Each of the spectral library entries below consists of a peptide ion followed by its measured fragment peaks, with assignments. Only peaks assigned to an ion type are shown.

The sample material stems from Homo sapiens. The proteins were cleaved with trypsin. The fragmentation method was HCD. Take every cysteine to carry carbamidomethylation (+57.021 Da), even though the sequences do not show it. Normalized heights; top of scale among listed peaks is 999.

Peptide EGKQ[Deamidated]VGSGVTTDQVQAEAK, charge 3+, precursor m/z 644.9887
101.072(146) [Q immonium];102.056(168) [a1]
129.103(999) [y1-H2O];130.087(340) [y1-NH3]
147.113(347) [y1];157.097(74) [VG internal]
159.077(48) [a2];175.107(71) [TT-CO internal]
185.092(192) [TT-H2O internal];186.124(64) [GK internal]
187.072(72) [b2];200.104(48) [QA internal]
200.139(82) [y2-H2O];201.086(86) [AE internal]
201.124(117) [y2-NH3];203.103(126) [TT internal]
217.082(91) [TD internal];218.150(384) [y2]
228.135(80) [QV internal];244.093(154) [DQ internal]
258.145(54) [KQ[Deamidated] internal];297.156(89) [b3-H2O]
301.152(29) [VGSG internal];315.168(54) [b3]
329.145(69) [QAE internal];329.182(155) [y3-H2O]
345.139(64) [TDQ internal];347.191(78) [y3]
418.230(262) [y4];426.198(124) [b4-H2O]
444.206(94) [b4];463.733(70) [b10-H2O 2+]
525.271(105) [b5-H2O];528.278(116) [y5-H2O]
529.264(200) [y5-NH3];543.278(61) [b5]
546.289(286) [y5];600.295(29) [b6]
687.338(50) [b7];726.340(175) [b8-H2O]
744.352(188) [b8];756.389(154) [y7-NH3]
773.415(176) [y7];825.415(84) [b9-H2O]
843.423(85) [b9];888.442(254) [y8]
989.490(203) [y9];1090.534(119) [y10]
Match confidence: 99%

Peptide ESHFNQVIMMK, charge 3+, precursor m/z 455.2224
110.072(174) [H immonium];120.081(177) [F immonium]
129.102(371) [y1-H2O];130.086(200) [y1-NH3]
147.113(411) [y1];185.165(55) [VI-CO internal]
213.160(65) [VI internal];217.137(245) [IM-CO internal]
225.099(69) [SH internal];235.093(115) [MM-CO internal]
245.132(280) [IM internal];260.142(105) [y2-H2O]
261.643(37) [y4 2+];262.119(27) [FN internal]
263.089(32) [MM internal];278.153(796) [y2]
285.132(49) [HF internal];299.124(286) [b5-H2O 2+]
326.147(50) [a3];336.130(336) [b3-H2O]
344.200(47) [VIM internal];354.141(149) [b3]
363.154(125) [b6-H2O 2+];363.650(82) [b6-NH3 2+]
372.161(51) [b6 2+];376.173(29) [IMM internal]
390.178(159) [FNQ internal];409.194(665) [y3]
473.214(34) [a4];483.199(164) [b4-H2O]
486.210(31) [SHFN internal];501.208(83) [b4]
522.278(999) [y4];527.239(34) [HFNQ internal]
587.253(32) [a5];597.241(374) [b5-H2O]
615.257(247) [b5];621.347(177) [y5]
715.314(35) [a6];725.300(280) [b6-H2O]
743.311(318) [b6];824.366(39) [b7-H2O]
842.373(38) [b7]
Match confidence: 99%

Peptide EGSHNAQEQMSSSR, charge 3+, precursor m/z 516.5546
110.072(167) [H immonium];112.087(20) [R-NH3 immonium]
175.119(117) [y1];218.610(19) [y4 2+]
240.098(187) [QE-H2O internal];245.123(19) [y2-NH3]
258.109(102) [QE internal];262.150(84) [y2]
284.130(42) [y5 2+];289.620(76) [b6-H2O 2+]
339.155(114) [y6-H2O 2+];349.183(289) [y3]
353.649(63) [b7-H2O 2+];354.143(38) [b7-NH3 2+]
362.653(51) [b7 2+];393.150(57) [b4-H2O]
427.175(90) [b8 2+];436.215(999) [y4]
468.203(17) [y8-NH3 2+];482.195(37) [b9-H2O 2+]
482.693(49) [b9-NH3 2+];491.203(47) [b9 2+]
507.191(264) [b5-H2O];508.182(67) [b5-NH3]
525.205(44) [b5];549.242(52) [y5-H2O]
550.233(48) [y5-NH3];567.255(866) [y5]
578.231(370) [b6-H2O];677.305(20) [y6-H2O]
678.289(192) [y6-NH3];695.313(313) [y6]
706.289(236) [b7-H2O];724.299(179) [b7]
806.348(19) [y7-H2O];807.331(62) [y7-NH3]
824.357(170) [y7];835.332(104) [b8-H2O]
853.343(128) [b8];963.382(53) [b9-H2O]
981.408(90) [b9]
Match confidence: 99%